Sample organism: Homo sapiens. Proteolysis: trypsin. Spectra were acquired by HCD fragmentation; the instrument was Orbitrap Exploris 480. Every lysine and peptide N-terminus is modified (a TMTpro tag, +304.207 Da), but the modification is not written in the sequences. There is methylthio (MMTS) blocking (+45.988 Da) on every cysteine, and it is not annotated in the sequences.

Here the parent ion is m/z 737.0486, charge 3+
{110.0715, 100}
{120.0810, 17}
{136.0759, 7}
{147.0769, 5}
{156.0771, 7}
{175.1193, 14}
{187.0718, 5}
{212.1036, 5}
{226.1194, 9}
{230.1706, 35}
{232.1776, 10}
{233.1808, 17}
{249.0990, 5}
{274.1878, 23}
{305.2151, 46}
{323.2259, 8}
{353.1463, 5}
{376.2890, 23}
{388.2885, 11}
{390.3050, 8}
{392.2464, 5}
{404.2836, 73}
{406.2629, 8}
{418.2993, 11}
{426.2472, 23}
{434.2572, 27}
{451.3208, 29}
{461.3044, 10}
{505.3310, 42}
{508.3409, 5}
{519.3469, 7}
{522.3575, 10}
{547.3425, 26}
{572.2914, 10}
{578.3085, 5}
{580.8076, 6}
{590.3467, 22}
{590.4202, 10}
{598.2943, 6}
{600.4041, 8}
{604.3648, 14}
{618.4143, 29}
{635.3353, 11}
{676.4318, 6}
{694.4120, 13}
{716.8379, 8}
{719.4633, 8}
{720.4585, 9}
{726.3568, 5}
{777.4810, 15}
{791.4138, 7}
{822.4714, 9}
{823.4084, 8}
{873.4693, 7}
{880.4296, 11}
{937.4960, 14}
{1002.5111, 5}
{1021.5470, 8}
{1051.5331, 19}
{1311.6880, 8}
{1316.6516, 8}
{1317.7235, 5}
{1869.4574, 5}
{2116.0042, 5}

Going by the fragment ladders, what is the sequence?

For precursor m/z 737.0486 and charge 3+: neutral mass 2208.124 Da.

y ladder as read from the C-terminus, with water plus a proton (19.018) as the base:
y1 451.3208: +432.3030 = K(+304.21)
y2 522.3575: +71.0367 = A
y4 720.4585: +198.1010 = a gap that may be P + T (this step gives no order)
y5 777.4810: +57.0225 = G
y7 1021.5470: +244.0660 = a gap that may be D + E (this step gives no order)
Remainder from the last y ion to MH+: 1187.58 = an unassigned stretch

With a proton (1.007) as the starting point, the b ladder from the N-terminus reads:
b1 434.2572: +433.2499 = E with the terminal +304.21
b2 547.3425: +113.0853 = L/I
b3 694.4120: +147.0695 = F
b4 822.4714: +128.0594 = Q
b5 937.4960: +115.0246 = D
b6 1051.5331: +114.0371 = N

Across the two ladders, b 1051.5331 to the complement of y 1021.5470: 137.06 = H

Reading, N- to C-terminus: ELFQDNH<gap 244.0660>G<gap 198.1010>AK (unresolved stretches are given as masses). Read L as L or I.

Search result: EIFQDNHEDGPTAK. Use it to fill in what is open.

ED accounts for the 244.0660 gap (calc. 244.070).
PT accounts for the 198.1010 gap (calc. 198.100).
Calculated mass 2208.131 Da; observed 2208.124 Da.

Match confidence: 99%
Interpreted peaks: {"451.32": "y1 +K", "522.36": "y2 +A", "720.46": "y4 +PT", "777.48": "y5 +G", "1021.55": "y7 +ED", "434.26": "b1 +E", "547.34": "b2 +I", "694.41": "b3 +F", "822.47": "b4 +Q", "937.50": "b5 +D", "1051.53": "b6 +N", "716.84": "b9^2 +HED", "505.33": "y2-NH3", "406.26": "a1", "519.35": "a2", "110.07": "immonium H", "120.08": "immonium F", "305.22": "cleaved tag"}